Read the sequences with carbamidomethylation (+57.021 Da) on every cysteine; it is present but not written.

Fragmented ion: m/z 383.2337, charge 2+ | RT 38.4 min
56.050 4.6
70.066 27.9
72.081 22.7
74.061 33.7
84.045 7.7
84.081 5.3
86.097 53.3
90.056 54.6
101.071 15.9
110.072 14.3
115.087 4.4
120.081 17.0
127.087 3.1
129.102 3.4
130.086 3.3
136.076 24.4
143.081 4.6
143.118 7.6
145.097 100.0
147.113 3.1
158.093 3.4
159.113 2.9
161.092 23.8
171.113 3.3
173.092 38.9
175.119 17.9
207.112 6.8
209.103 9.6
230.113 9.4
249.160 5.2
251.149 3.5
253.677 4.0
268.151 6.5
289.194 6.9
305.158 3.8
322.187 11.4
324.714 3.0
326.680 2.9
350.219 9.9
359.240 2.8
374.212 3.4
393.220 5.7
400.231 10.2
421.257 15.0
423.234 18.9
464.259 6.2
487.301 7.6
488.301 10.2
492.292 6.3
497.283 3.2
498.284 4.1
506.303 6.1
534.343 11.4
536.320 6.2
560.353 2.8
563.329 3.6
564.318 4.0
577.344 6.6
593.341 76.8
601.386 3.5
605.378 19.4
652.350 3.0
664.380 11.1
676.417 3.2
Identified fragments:
- y1 +A, 90.056
- y2 +A, 161.092
- b3 +VLH, 350.219
- b4 +A, 421.257
- b5 +L, 534.343
- b6 +A, 605.378
- b7 +A, 676.417
- y2-H2O, 143.081
- internal LHA, 322.187
- V immonium, 72.081
- L/I immonium, 86.097
- H immonium, 110.072
First choice: VLHALAAA
Chance of being right: 0.95
Modifications: none
Chemical formula: C35H60N10O9
Calculated mass: 764.4545 Da
Bonds covered: 5 of 7
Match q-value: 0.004
Precursor neutral mass: 764.453 Da

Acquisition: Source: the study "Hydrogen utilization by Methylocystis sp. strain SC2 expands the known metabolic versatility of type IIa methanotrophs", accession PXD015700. Sample source (organism): Methylocystis hydrogenophila. Digestion of the proteins employed trypsin. The peptides were measured on Q Exactive.